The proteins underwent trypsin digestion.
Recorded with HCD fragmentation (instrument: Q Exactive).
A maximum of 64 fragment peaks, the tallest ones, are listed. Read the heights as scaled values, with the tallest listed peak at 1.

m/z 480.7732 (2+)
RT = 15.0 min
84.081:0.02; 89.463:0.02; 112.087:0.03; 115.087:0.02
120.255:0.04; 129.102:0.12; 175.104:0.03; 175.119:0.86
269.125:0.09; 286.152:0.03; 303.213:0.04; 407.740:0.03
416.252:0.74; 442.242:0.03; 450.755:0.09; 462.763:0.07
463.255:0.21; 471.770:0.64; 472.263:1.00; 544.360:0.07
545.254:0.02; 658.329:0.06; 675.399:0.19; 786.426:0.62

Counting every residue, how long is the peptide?
The peptide has 7 residues.

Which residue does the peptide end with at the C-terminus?
Arginine, i.e. R.

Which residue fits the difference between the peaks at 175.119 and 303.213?
The separation is 128.094, consistent with lysine (K) at residue mass 128.095.

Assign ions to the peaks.
84.081 [immonium K-NH3]; 112.087 [immonium R-NH3]; 175.119 [y1]; 269.125 [b2-NH3]; 286.152 [b2]; 303.213 [y2]; 407.740 [y6-NH3²⁺]; 416.252 [y6²⁺]; 471.770 [p-H2O²⁺]; 472.263 [p-NH3²⁺]; 544.360 [y4]; 545.254 [b4]; 658.329 [b5]; 675.399 [y5]; 786.426 [b6]

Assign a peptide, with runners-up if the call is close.
1. ERMQIKR	confident, 99%

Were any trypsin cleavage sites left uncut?
2: after R2 and K6.

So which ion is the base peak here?
Peak at m/z 472.263, assigned p-NH3²⁺: the whole peptide after loss of ammonia.

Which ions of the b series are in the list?
b2, b4, b5 and b6.